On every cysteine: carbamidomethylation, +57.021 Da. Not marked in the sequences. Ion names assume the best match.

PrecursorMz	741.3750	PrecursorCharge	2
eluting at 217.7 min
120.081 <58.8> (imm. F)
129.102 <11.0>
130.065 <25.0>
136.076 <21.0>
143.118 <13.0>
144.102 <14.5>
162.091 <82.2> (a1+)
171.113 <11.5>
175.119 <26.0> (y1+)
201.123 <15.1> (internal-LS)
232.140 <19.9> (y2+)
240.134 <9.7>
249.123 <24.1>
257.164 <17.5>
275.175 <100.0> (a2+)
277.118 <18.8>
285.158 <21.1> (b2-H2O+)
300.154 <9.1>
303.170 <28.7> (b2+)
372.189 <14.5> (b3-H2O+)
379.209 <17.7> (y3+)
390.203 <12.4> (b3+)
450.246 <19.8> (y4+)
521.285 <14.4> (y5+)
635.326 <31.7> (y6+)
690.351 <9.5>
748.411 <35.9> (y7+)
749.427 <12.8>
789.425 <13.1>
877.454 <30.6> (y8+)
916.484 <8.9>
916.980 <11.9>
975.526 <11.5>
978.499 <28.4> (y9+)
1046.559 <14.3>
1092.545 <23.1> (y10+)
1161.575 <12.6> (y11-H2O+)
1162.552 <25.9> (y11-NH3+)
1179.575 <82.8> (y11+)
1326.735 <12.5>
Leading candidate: (+42.01)-FLSNTELNAAFGR
Match confidence: likely
Precursor neutral mass: 1480.735 Da

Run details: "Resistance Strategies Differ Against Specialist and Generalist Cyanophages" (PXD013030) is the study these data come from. Recorded for this sample: organism: Synechococcus; treatment: cyanophage infection. Digestion was done with trypsin. MS2 spectra: HCD, acquired on Q Exactive.